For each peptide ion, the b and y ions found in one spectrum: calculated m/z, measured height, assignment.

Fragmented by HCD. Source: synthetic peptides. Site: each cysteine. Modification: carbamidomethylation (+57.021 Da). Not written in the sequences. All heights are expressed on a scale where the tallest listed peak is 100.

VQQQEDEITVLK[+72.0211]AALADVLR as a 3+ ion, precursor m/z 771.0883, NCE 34
* 1341.810 -> 5 [y12]
* 1283.648 -> 8 [b11]
* 1240.762 -> 7 [y11]
* 1170.564 -> 5 [b10]
* 1141.694 -> 32 [y10]
* 1071.495 -> 8 [b9]
* 1028.610 -> 52 [y9]
* 970.448 -> 11 [b8]
* 857.364 -> 17 [b7]
* 828.494 -> 100 [y8]
* 757.457 -> 71 [y7]
* 742.386 -> 2 [b12++]
* 728.321 -> 6 [b6]
* 686.420 -> 42 [y6]
* 613.294 -> 6 [b5]
* 573.336 -> 38 [y5]
* 514.809 -> 3 [y9++]
* 502.298 -> 22 [y4]
* 484.251 -> 4 [b4]
* 387.271 -> 30 [y3]
* 356.193 -> 6 [b3]
* 288.203 -> 9 [y2]
* 287.171 -> 4 [y5++]
* 228.134 -> 20 [b2]
* 175.119 -> 29 [y1]

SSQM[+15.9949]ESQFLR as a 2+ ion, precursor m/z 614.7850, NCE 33
* 1054.499 -> 6 [y8]
* 926.440 -> 52 [y7]
* 779.405 -> 94 [y6]
* 650.362 -> 78 [y5]
* 563.330 -> 26 [y4]
* 463.724 -> 5 [y7++]
* 450.165 -> 5 [b4]
* 435.271 -> 33 [y3]
* 303.130 -> 9 [b3]
* 288.203 -> 33 [y2]
* 175.119 -> 100 [y1]
* 175.071 -> 13 [b2]

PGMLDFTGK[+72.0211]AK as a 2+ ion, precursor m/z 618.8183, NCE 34
* 1139.577 -> 45 [y10]
* 1090.524 -> 24 [b10]
* 1082.555 -> 29 [y9]
* 951.515 -> 47 [y8]
* 838.430 -> 63 [y7]
* 723.404 -> 51 [y6]
* 576.335 -> 28 [y5]
* 514.233 -> 14 [b5]
* 475.287 -> 29 [y4]
* 418.266 -> 16 [y3]
* 286.122 -> 71 [b3]
* 218.150 -> 20 [y2]
* 155.081 -> 100 [b2]
* 147.113 -> 66 [y1]

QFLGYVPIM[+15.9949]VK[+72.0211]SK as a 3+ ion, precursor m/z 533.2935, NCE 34
* 533.329 -> 100 [y4]
* 434.261 -> 6 [y3]
* 397.228 -> 1 [y6++]
* 389.218 -> 10 [b3]
* 276.134 -> 19 [b2]
* 234.145 -> 1 [y2]
* 147.113 -> 5 [y1]

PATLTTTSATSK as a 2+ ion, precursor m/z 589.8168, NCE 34
* 1081.573 -> 49 [y11]
* 1010.536 -> 83 [y10]
* 909.489 -> 46 [y9]
* 796.405 -> 100 [y8]
* 695.357 -> 42 [y7]
* 594.309 -> 23 [y6]
* 493.262 -> 22 [y5]
* 484.277 -> 4 [b5]
* 455.248 -> 1 [y9++]
* 406.230 -> 16 [y4]
* 383.229 -> 10 [b4]
* 335.193 -> 19 [y3]
* 270.145 -> 67 [b3]
* 234.145 -> 17 [y2]
* 169.097 -> 85 [b2]
* 147.113 -> 13 [y1]

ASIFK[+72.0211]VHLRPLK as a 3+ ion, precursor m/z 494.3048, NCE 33
* 1209.747 -> 7 [y9]
* 1062.678 -> 15 [y8]
* 862.562 -> 42 [y7]
* 763.494 -> 62 [y6]
* 705.435 -> 22 [y11++]
* 661.919 -> 30 [y10++]
* 626.435 -> 26 [y5]
* 605.377 -> 100 [y9++]
* 562.832 -> 1 [b9++]
* 531.843 -> 32 [y8++]
* 513.351 -> 18 [y4]
* 431.785 -> 9 [y7++]
* 382.250 -> 8 [y6++]
* 357.250 -> 15 [y3]
* 272.160 -> 2 [b3]
* 260.197 -> 12 [y2]
* 159.076 -> 16 [b2]
* 147.113 -> 18 [y1]

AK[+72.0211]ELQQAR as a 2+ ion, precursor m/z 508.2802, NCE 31
* 944.516 -> 2 [y7]
* 841.441 -> 1 [b7]
* 770.404 -> 1 [b6]
* 744.400 -> 100 [y6]
* 642.346 -> 1 [b5]
* 615.357 -> 43 [y5]
* 514.287 -> 2 [b4]
* 502.273 -> 24 [y4]
* 472.762 -> 12 [y7++]
* 421.224 -> 1 [b7++]
* 401.203 -> 21 [b3]
* 385.706 -> 1 [b6++]
* 374.215 -> 14 [y3]
* 372.704 -> 1 [y6++]
* 272.160 -> 46 [b2]
* 251.640 -> 1 [y4++]
* 246.156 -> 9 [y2]
* 175.119 -> 13 [y1]

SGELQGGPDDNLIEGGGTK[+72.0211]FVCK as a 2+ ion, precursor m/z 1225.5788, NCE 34
* 854.444 -> 26 [y6]
* 274.103 -> 100 [b3]
* 147.113 -> 27 [y1]
* 145.061 -> 19 [b2]

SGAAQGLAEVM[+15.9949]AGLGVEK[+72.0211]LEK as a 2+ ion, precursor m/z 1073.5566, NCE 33
* 1561.814 -> 48 [y14]
* 1490.777 -> 36 [y13]
* 1361.734 -> 41 [y12]
* 1262.666 -> 79 [y11]
* 1115.631 -> 59 [y10]
* 1044.594 -> 77 [y9]
* 987.572 -> 20 [y8]
* 874.488 -> 67 [y7]
* 817.467 -> 15 [y6]
* 785.379 -> 15 [b9]
* 718.398 -> 67 [y5]
* 656.336 -> 17 [b8]
* 589.356 -> 64 [y4]
* 585.299 -> 24 [b7]
* 472.215 -> 21 [b6]
* 415.194 -> 31 [b5]
* 389.239 -> 45 [y3]
* 287.135 -> 56 [b4]
* 276.155 -> 13 [y2]
* 216.098 -> 100 [b3]
* 147.113 -> 64 [y1]
* 145.061 -> 22 [b2]

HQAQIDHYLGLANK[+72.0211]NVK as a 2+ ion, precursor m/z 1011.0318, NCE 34
* 1755.939 -> 28 [y15]
* 1461.723 -> 27 [b13]
* 1443.759 -> 20 [y12]
* 1347.680 -> 17 [b12]
* 1328.732 -> 35 [y11]
* 1276.643 -> 44 [b11]
* 1191.673 -> 32 [y10]
* 1163.559 -> 24 [b10]
* 1106.538 -> 40 [b9]
* 1028.610 -> 37 [y9]
* 993.454 -> 62 [b8]
* 915.526 -> 48 [y8]
* 888.445 -> 36 [b15++]
* 858.504 -> 13 [y7]
* 831.423 -> 30 [b14++]
* 830.390 -> 27 [b7]
* 745.420 -> 34 [y6]
* 731.365 -> 30 [b13++]
* 693.331 -> 52 [b6]
* 674.383 -> 27 [y5]
* 638.825 -> 15 [b11++]
* 582.283 -> 28 [b10++]
* 560.340 -> 15 [y4]
* 465.220 -> 34 [b4]
* 360.224 -> 30 [y3]
* 337.162 -> 25 [b3]
* 266.125 -> 100 [b2]
* 246.181 -> 11 [y2]
* 147.113 -> 25 [y1]

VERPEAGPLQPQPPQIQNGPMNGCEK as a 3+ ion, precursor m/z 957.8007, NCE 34
* 1794.826 -> 5 [y16]
* 1569.715 -> 40 [y14]
* 1472.662 -> 12 [y13]
* 1375.609 -> 4 [y12]
* 1302.680 -> 60 [b12]
* 1247.551 -> 9 [y11]
* 1134.467 -> 8 [y10]
* 1077.569 -> 77 [b10]
* 1006.408 -> 15 [y9]
* 949.510 -> 19 [b9]
* 892.365 -> 13 [y8]
* 835.344 -> 11 [y7]
* 785.361 -> 100 [y14++]
* 739.373 -> 24 [b7]
* 736.835 -> 9 [y13++]
* 700.370 -> 4 [b13++]
* 682.352 -> 5 [b6]
* 611.315 -> 4 [b5]
* 607.250 -> 4 [y5]
* 493.208 -> 8 [y4]
* 418.717 -> 12 [b8++]
* 385.219 -> 7 [b3]
* 276.155 -> 9 [y2]
* 229.118 -> 4 [b2]
* 147.113 -> 18 [y1]

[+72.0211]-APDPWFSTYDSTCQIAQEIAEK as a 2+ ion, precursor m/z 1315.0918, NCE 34
* 788.415 -> 65 [y7]
* 717.378 -> 36 [y6]
* 589.319 -> 37 [y5]
* 460.277 -> 39 [y4]
* 453.198 -> 100 [b4]
* 356.145 -> 30 [b3]
* 347.193 -> 73 [y3]
* 276.155 -> 40 [y2]
* 147.113 -> 35 [y1]

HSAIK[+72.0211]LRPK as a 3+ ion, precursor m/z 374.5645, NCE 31
* 897.588 -> 1 [y7]
* 826.551 -> 6 [y6]
* 713.467 -> 24 [y5]
* 609.336 -> 6 [b5]
* 513.351 -> 54 [y4]
* 492.814 -> 21 [y8++]
* 488.290 -> 28 [b8++]
* 449.298 -> 8 [y7++]
* 439.764 -> 16 [b7++]
* 413.779 -> 11 [y6++]
* 409.219 -> 21 [b4]
* 400.267 -> 21 [y3]
* 305.171 -> 7 [b5++]
* 296.135 -> 28 [b3]
* 257.179 -> 8 [y4++]
* 244.166 -> 15 [y2]
* 225.098 -> 24 [b2]
* 200.637 -> 1 [y3++]
* 147.113 -> 100 [y1]